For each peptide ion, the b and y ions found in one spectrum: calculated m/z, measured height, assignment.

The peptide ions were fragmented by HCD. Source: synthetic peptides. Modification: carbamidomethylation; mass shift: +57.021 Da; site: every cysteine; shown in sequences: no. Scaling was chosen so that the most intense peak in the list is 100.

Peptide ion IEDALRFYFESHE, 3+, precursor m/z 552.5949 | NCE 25
148.060	3 (y_1)
243.134	20 (b_2)
285.119	3 (y_2)
324.635	1 (y_5^2)
349.695	1 (b_6^2)
358.161	2 (b_3)
372.151	4 (y_3)
423.229	2 (b_7^2)
429.198	1 (b_4)
501.194	2 (y_4)
504.761	1 (b_8^2)
542.282	1 (b_5)
557.751	2 (y_8^2)
614.293	4 (y_9^2)
648.262	3 (y_5)
649.812	10 (y_10^2)
707.325	100 (y_11^2)
771.847	69 (y_12^2)
845.452	1 (b_7)
1008.515	1 (b_8)

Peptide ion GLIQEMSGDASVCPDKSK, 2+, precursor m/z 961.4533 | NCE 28
147.113	5 (y_1)
234.145	20 (y_2)
284.197	33 (b_3)
362.240	24 (y_3)
541.298	24 (b_5)
574.320	100 (y_5)
672.339	22 (b_6)
734.350	79 (y_6)
755.829	8 (y_14^2)
759.371	18 (b_7)
819.859	55 (y_15^2)
833.419	22 (y_7)
876.401	73 (y_16^2)
920.451	33 (y_8)
931.419	22 (b_9)
932.943	22 (y_17^2)
991.488	56 (y_9)
1106.515	9 (y_10)
1163.536	55 (y_11)
1250.568	85 (y_12)
1348.587	18 (b_13)
1381.609	62 (y_13)
1510.651	30 (y_14)
1638.710	9 (y_15)

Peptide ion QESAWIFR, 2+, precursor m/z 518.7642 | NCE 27
175.119	18 (y_1)
258.108	17 (b_2)
311.179	10 (y_4^2)
322.187	63 (y_2)
346.698	2 (y_5^2)
390.214	3 (y_6^2)
416.178	2 (b_4)
435.271	93 (y_3)
602.257	1 (b_5)
621.351	100 (y_4)
692.388	27 (y_5)
715.341	1 (b_6)
779.420	95 (y_6)
862.409	1 (b_7)
908.462	12 (y_7)

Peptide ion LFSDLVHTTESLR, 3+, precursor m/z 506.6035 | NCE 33
175.119	16 (y_1)
261.160	21 (b_2)
288.203	2 (y_2)
348.192	1 (b_3)
375.235	11 (y_3)
422.220	69 (y_7^2)
463.219	7 (b_4)
471.754	15 (y_8^2)
504.278	7 (y_4)
528.296	18 (y_9^2)
585.809	15 (y_10^2)
605.325	25 (y_5)
629.325	100 (y_11^2)
702.859	48 (y_12^2)
706.373	66 (y_6)
843.432	100 (y_7)
942.500	21 (y_8)
1055.584	3 (y_9)
1170.611	2 (y_10)
1257.643	1 (y_11)

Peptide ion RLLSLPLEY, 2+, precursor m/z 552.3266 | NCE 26
182.081	98 (y_1)
311.124	20 (y_2)
340.726	32 (b_6^2)
521.261	30 (y_4)
583.393	100 (b_5)
793.529	75 (b_7)
922.572	90 (b_8)

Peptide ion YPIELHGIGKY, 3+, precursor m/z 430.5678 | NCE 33
182.081	84 (y_1)
261.123	20 (b_2)
310.176	31 (y_2)
337.685	42 (y_6^2)
367.198	47 (y_3)
394.227	20 (y_7^2)
458.748	40 (y_8^2)
480.282	16 (y_4)
503.250	13 (b_4)
515.290	81 (y_9^2)
537.303	100 (y_5)
554.811	8 (b_10^2)
563.816	59 (y_10^2)
674.362	85 (y_6)
787.446	42 (y_7)
916.489	70 (y_8)
1029.573	25 (y_9)

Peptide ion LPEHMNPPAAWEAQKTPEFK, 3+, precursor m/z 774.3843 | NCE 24
147.113	23 (y_1)
211.144	9 (b_2)
294.181	100 (y_2)
340.187	13 (b_3)
375.213	3 (y_6^2)
474.761	20 (y_8^2)
477.246	21 (b_4)
494.239	11 (b_9^2)
520.277	42 (y_4)
529.758	10 (b_10^2)
539.282	10 (y_9^2)
608.286	31 (b_5)
621.324	35 (y_5)
622.798	11 (b_11^2)
632.322	20 (y_10^2)
667.841	10 (y_11^2)
687.319	29 (b_12^2)
722.329	60 (b_6)
722.838	13 (b_13^2)
749.419	22 (y_6)
751.886	10 (y_13^2)
786.867	14 (b_14^2)
800.412	88 (y_14^2)
850.914	10 (b_15^2)
857.433	55 (y_15^2)
877.478	50 (y_7)
901.438	31 (b_16^2)
922.954	30 (y_16^2)
948.515	33 (y_8)
987.472	12 (b_9)
991.483	21 (y_17^2)
1014.486	74 (b_18^2)
1056.004	20 (y_18^2)
1058.509	34 (b_10)
1077.557	23 (y_9)
1088.020	13 (b_19^2)
1104.531	3 (y_19^2)
1244.588	14 (b_11)
1263.637	8 (y_10)
1334.674	4 (y_11)
1373.631	7 (b_12)
1444.668	5 (b_13)
1572.726	5 (b_14)

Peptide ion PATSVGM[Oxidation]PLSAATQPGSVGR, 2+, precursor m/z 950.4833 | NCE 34
169.097	16 (b_2)
175.119	7 (y_1)
232.140	6 (y_2)
270.145	25 (b_3)
331.209	3 (y_3)
357.177	14 (b_4)
418.241	2 (y_4)
456.245	3 (b_5)
475.262	2 (y_5)
513.267	4 (b_6)
572.309	42 (y_12^2)
572.315	42 (y_6)
620.836	3 (y_13^2)
660.302	4 (b_7)
700.374	6 (y_7)
801.421	11 (y_8)
870.439	2 (b_9)
872.458	15 (y_9)
943.496	15 (y_10)
1030.528	25 (y_11)
1143.612	6 (y_12)
1240.664	100 (y_13)
1387.700	2 (y_14)
1444.721	11 (y_15)
1543.790	2 (y_16)

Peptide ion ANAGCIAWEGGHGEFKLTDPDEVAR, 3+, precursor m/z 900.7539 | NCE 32
175.119	9 (y_1)
186.087	27 (b_2)
246.156	2 (y_2)
257.124	10 (b_3)
314.146	8 (b_4)
345.224	3 (y_3)
474.177	6 (b_5)
474.267	18 (y_4)
572.304	2 (y_10^2)
587.261	2 (b_6)
589.294	2 (y_5)
641.275	4 (b_13^2)
645.838	1 (y_11^2)
686.347	100 (y_6)
738.870	4 (y_13^2)
801.374	9 (y_7)
807.400	5 (y_14^2)
835.910	3 (y_15^2)
864.421	20 (y_16^2)
902.421	19 (y_8)
928.942	15 (y_17^2)
1015.505	18 (y_9)
1021.982	23 (y_18^2)
1057.500	34 (y_19^2)
1114.043	12 (y_20^2)
1143.600	8 (y_10)
1194.058	5 (y_21^2)
1222.569	11 (y_22^2)
1258.087	3 (y_23^2)
1290.669	8 (y_11)
1419.711	3 (y_12)
1476.733	8 (y_13)
1613.792	2 (y_14)
1670.813	2 (y_15)
1727.835	2 (y_16)

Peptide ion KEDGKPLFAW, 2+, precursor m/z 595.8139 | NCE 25
205.097	61 (y_1)
258.145	8 (b_2)
276.134	40 (y_2)
373.172	17 (b_3)
384.716	2 (b_7^2)
423.203	8 (y_3)
430.193	3 (b_4)
458.250	24 (b_8^2)
493.769	100 (b_9^2)
536.287	1 (y_4)
558.288	32 (b_5)
633.340	35 (y_5)
655.341	2 (b_6)
761.434	2 (y_6)
768.425	17 (b_7)
818.456	19 (y_7)
915.493	35 (b_8)
933.483	38 (y_8)
986.531	37 (b_9)
1062.526	45 (y_9)

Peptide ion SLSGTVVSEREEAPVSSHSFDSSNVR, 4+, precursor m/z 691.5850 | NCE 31
175.119	5 (y_1)
201.123	37 (b_2)
288.155	4 (b_3)
345.177	2 (b_4)
524.744	10 (y_9^2)
562.294	10 (y_5)
568.260	3 (y_10^2)
611.776	6 (y_11^2)
635.301	2 (y_17^3)
637.815	2 (b_12^2)
661.310	2 (y_12^2)
677.321	5 (y_6)
678.315	5 (y_18^3)
707.326	8 (y_19^3)
709.837	9 (y_13^2)
734.682	4 (b_21^3)
740.349	16 (y_20^3)
745.355	4 (y_14^2)
773.372	14 (y_21^3)
807.054	5 (y_22^3)
824.390	10 (y_7)
826.061	17 (y_23^3)
855.072	100 (y_24^3)
858.426	2 (b_17^2)
911.422	23 (y_8)
952.448	2 (y_17^2)
1048.481	4 (y_9)
1060.486	2 (y_19^2)
1110.020	3 (y_20^2)
1135.513	2 (y_10)
1222.545	3 (y_11)

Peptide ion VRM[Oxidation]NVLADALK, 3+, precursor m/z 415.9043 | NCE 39
147.113	54 (y_1)
202.110	18 (b_3^2)
223.634	11 (y_4^2)
256.177	22 (b_2)
259.131	6 (b_4^2)
260.197	36 (y_2)
308.665	3 (b_5^2)
331.234	31 (y_3)
403.212	33 (b_3)
446.261	28 (y_4)
517.255	100 (b_4)
616.324	23 (b_5)
630.382	23 (y_6)
729.408	1 (b_6)

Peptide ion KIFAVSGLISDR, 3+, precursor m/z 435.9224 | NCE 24
175.119	10 (y_1)
189.093	1 (y_3^2)
242.186	1 (b_2)
245.635	15 (y_4^2)
280.184	1 (b_5^2)
290.146	5 (y_2)
302.177	4 (y_5^2)
323.700	2 (b_6^2)
330.687	1 (y_6^2)
352.211	1 (b_7^2)
374.203	2 (y_7^2)
377.178	91 (y_3)
389.255	1 (b_3)
408.753	1 (b_8^2)
460.292	18 (b_4)
490.262	100 (y_4)
508.811	1 (b_10^2)
532.790	1 (y_10^2)
559.360	17 (b_5)
589.332	1 (y_11^2)
603.346	9 (y_5)
646.392	4 (b_6)
660.367	16 (y_6)
703.414	50 (b_7)
747.400	14 (y_7)
816.498	32 (b_8)
846.468	1 (y_8)
917.505	1 (y_9)
929.582	1 (b_9)

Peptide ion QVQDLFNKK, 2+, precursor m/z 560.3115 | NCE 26
147.113	33 (y_1)
228.134	36 (b_2)
275.208	16 (y_2)
356.193	9 (b_3)
389.251	22 (y_3)
446.748	19 (y_7^2)
471.220	6 (b_4)
496.282	13 (y_8^2)
536.319	35 (y_4)
584.304	3 (b_5)
649.403	37 (y_5)
764.430	57 (y_6)
892.489	100 (y_7)
973.510	5 (b_8)
991.557	13 (y_8)